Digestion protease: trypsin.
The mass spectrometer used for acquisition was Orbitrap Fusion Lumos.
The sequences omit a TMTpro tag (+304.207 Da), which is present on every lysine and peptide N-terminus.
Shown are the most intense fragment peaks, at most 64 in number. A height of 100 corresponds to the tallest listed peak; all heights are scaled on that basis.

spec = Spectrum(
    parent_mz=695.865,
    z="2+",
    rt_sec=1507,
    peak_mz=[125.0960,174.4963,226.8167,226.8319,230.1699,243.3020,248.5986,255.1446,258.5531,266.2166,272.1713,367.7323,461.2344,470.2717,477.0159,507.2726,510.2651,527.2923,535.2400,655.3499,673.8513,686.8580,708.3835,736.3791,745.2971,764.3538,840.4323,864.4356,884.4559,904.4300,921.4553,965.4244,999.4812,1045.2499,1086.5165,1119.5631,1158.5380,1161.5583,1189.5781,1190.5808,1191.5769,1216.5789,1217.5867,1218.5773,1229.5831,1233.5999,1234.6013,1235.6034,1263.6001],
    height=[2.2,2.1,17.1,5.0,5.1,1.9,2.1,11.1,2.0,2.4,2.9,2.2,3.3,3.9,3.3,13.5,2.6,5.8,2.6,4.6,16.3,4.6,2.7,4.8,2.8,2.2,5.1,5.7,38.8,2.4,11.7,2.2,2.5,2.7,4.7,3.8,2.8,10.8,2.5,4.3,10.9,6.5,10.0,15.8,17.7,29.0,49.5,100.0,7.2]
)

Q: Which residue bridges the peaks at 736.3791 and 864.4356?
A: Delta = 128.0565; match: glutamine (Q) (residue mass 128.0586).

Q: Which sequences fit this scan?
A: SDTQQGPTPR
Match confidence: firm, 99%

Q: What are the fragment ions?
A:
272.1713 → y2 +PR
470.2717 → y4 +PT
527.2923 → y5 +G
655.3499 → y6 +Q
884.4559 → y8 +TQ
999.4812 → y9 +D
507.2726 → b2 +SD
736.3791 → b4 +TQ
864.4356 → b5 +Q
921.4553 → b6 +G
1119.5631 → b8 +PT
255.1446 → y2-NH3
510.2651 → y5-NH3
904.4300 → b6-NH3
708.3835 → a4
686.8580 → prec-H2O^2

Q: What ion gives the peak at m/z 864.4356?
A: What appears at m/z 864.4356 is b5, namely the first 5 residues (SDTQQ), charge 1+.